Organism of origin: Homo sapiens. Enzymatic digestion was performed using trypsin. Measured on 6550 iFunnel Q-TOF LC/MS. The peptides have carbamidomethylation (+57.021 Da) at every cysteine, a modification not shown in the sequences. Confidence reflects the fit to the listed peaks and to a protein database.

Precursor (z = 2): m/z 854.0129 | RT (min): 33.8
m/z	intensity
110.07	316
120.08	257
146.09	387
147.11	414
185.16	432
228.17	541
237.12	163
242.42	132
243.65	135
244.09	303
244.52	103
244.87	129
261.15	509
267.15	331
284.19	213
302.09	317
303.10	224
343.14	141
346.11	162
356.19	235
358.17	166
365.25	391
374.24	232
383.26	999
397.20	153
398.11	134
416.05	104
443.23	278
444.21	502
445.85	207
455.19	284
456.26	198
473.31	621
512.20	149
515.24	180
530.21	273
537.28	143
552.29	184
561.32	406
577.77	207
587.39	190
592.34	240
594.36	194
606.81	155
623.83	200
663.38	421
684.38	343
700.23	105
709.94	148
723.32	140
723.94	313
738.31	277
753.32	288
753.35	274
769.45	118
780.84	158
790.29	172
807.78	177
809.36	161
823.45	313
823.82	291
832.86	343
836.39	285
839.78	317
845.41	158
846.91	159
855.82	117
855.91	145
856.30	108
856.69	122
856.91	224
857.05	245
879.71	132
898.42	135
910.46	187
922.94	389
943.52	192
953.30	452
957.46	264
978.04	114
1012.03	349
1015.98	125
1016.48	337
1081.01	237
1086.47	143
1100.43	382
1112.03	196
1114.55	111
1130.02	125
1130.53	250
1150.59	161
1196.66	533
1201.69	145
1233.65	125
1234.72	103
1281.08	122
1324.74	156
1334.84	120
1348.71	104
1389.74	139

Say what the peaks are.
147.11 [y(1)]; 261.15 [y(2)]; 374.24 [y(3)]; 473.31 [y(4)]; 943.52 [y(8)]; 1196.66 [y(11)]; 1324.74 [y(12)]; 284.19 [b(3)]; 383.26 [b(4)]; 561.32 [b(11)++]; 1234.72 [b(12)]; 723.94 [b(14)++]; 365.25 [b(4)-H2O]

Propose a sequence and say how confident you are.
VAIVKPGVPMEIVLNK
ID confidence: 99%